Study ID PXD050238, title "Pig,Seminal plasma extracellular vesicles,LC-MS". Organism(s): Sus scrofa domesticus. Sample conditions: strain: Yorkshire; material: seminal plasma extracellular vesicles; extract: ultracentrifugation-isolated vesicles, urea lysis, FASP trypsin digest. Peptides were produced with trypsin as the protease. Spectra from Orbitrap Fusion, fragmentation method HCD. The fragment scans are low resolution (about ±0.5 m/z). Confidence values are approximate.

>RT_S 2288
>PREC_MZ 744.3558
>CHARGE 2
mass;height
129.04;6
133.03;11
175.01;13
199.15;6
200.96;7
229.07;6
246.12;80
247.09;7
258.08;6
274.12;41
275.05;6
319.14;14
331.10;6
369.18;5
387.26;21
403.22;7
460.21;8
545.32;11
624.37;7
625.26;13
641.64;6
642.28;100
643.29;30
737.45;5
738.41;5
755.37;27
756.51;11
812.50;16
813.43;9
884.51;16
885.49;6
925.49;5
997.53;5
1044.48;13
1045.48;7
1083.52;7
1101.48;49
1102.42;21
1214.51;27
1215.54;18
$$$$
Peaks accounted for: 133.03 (a1); 175.01 (y1); 246.12 (a2); 274.12 (b2); 319.14 (y3); 369.18 (b3-H2O); 387.26 (b3); 545.32 (y5); 624.37 (y6-H2O); 625.26 (y6-NH3); 642.28 (y6); 643.29 (y6 13C); 737.45 (y7-H2O); 738.41 (y7-NH3); 755.37 (y7); 756.51 (y7 13C); 884.51 (y8); 885.49 (y8 13C); 925.49 (b8-H2O); 1044.48 (y9); 1045.48 (y9 13C); 1083.52 (y10-H2O); 1101.48 (y10); 1102.42 (y10 13C); 1214.51 (y11); 1215.54 (y11 13C)
Match: C[+57.0215]LLGC[+57.0215]ELPPEGSR, 0.99
Monoisotopic mass: 1486.6908 Da
Share of listed intensity explained: 85%
Cleavages seen: 9 of 12
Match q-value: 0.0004
Residues the ladder does not order: C1-L2, P9-E10, G11-S12